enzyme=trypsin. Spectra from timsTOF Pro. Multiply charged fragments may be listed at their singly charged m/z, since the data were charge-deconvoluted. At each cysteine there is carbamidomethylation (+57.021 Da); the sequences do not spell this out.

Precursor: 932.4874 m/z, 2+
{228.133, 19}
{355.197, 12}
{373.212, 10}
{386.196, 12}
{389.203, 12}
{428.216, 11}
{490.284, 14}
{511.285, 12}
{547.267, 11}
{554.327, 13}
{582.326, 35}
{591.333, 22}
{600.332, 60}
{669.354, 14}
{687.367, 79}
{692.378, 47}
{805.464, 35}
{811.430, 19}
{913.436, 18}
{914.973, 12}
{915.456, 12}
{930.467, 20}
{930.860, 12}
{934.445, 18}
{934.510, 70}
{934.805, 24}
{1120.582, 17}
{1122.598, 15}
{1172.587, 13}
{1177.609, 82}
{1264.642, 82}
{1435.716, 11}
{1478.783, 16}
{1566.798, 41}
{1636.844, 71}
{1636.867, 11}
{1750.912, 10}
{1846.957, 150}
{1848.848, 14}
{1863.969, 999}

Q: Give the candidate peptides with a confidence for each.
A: {"NLASK(+86.04)SGWEITTTLEK": "90%"}

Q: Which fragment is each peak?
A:
228.133	b2
386.196	b4
389.203	internal-SK(+86.04)S
490.284	y4
582.326	b5-H2O
591.333	y5
600.332	b5
669.354	b6-H2O
687.367	b6
692.378	y6
805.464	y7
913.436	b8-NH3
930.467	b8
934.510	y8
1120.582	y9
1172.587	b10
1177.609	y10
1264.642	y11
1478.783	y12
1636.844	y14
1863.969	p

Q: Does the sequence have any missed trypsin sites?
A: No, none.

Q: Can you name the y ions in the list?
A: y4, y5, y6, y7, y8, y9, y10, y11, y12 and y14.

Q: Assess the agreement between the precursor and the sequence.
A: The calculated m/z equals 932.4886; accordingly, the error equals -1.2 ppm.